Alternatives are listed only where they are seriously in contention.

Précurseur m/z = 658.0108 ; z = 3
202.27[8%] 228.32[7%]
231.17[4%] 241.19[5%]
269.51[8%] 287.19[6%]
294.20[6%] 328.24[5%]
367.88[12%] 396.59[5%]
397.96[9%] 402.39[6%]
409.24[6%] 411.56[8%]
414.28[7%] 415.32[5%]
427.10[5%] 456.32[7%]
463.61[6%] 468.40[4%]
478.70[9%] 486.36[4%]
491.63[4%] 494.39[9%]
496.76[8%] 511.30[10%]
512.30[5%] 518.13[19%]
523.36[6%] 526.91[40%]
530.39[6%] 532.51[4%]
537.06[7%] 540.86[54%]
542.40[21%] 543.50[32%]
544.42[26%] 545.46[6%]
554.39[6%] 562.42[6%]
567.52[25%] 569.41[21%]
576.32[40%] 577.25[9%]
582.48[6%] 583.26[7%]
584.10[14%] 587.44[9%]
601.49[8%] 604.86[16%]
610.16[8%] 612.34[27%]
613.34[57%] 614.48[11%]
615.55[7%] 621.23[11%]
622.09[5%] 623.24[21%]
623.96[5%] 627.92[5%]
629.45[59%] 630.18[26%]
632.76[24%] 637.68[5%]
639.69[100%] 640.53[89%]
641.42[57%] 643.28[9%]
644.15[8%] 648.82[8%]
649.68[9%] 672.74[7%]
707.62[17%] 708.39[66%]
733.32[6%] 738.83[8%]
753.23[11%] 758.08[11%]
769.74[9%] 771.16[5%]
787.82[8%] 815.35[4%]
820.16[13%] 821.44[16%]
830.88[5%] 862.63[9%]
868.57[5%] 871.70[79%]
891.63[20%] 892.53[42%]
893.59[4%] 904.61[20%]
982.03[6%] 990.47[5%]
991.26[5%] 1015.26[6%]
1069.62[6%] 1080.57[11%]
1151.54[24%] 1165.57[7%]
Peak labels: {"y2": 294.20, "y6": 708.39, "y7": 821.44, "y8": 892.53, "y9++": 496.76, "y11++": 621.23, "y13++": 758.08, "y14+++": 543.50, "y15++": 871.70, "b2": 231.17, "b7": 868.57, "b9": 1080.57, "b9++": 540.86, "b10": 1151.54, "b10++": 576.32, "b11++": 632.76, "y15-H2O++": 862.63, "b10-H2O++": 567.52, "b16-H2O++": 904.61, "y8 M+1": 893.59}
Best candidate: TENLWSHLVALN[+0.9840]DIAFK
P(correct): 90%
Could also be: none found
Modifications: deamidation on N12; Precursor error: +0.2 ppm; Bonds covered: 10 of 16; Measured neutral mass: 1971.011 Da; Order taken from the database: T1-E2, W5-S6, N12-A15, F16-K17

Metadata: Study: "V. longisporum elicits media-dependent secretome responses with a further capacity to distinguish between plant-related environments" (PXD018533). The sample analysed here came from Verticillium longisporum. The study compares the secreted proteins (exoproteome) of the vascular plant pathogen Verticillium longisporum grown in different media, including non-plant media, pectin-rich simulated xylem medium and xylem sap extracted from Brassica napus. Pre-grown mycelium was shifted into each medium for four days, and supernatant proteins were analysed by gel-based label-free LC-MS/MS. Recorded for this sample: strain: Vl43; material: culture supernatant (exoproteome); medium: simulated xylem medium; time: 4 days in test medium after 4 days pre-culture. Protease for the digest: trypsin. Spectra were acquired by CID fragmentation; the instrument was LTQ Orbitrap Velos. The fragment scans are low resolution (about ±0.5 m/z).